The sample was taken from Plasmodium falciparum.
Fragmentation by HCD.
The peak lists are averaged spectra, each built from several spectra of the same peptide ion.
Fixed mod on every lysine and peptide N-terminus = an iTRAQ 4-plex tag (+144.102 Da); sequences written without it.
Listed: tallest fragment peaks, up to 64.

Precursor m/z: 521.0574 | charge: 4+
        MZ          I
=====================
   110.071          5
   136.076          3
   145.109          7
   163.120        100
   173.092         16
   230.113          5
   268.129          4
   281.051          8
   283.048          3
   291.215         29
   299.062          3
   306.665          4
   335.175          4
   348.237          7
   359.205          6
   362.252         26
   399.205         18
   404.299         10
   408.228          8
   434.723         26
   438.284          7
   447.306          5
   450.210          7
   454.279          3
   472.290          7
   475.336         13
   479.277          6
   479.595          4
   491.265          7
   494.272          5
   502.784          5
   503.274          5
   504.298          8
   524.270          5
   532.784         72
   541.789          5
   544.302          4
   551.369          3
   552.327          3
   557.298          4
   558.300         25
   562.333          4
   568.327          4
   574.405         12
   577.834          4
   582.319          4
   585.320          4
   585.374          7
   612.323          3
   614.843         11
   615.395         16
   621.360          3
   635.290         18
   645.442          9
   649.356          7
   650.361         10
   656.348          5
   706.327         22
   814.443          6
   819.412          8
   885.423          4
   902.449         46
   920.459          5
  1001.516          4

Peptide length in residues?
Residue count: 16.

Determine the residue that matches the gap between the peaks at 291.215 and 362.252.
The gap amounts to 71.037; the matching residue is alanine (A) at residue mass 71.037.

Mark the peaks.
immonium H at 110.07 | whole tag at 145.11 | y1 at 291.22 | y2 at 362.25 | b5^2 at 408.23 | y3 at 475.34 | b11^3 at 479.60 | b7^2 at 494.27 | b12^3 at 503.27 | b8^2 at 558.30 | y4 at 574.41 | b9^2 at 614.84 | y5 at 645.44 | b10^2 at 650.36

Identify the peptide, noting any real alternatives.
KGPEDTAQLAHAVLAK (secure)

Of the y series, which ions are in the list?
y1, y2, y3, y4 and y5.

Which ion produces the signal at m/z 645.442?
m/z 645.442 represents y5, namely the last 5 residues (AVLAK), charge 1+.

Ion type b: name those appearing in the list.
b5, b7, b8, b9, b10, b11 and b12.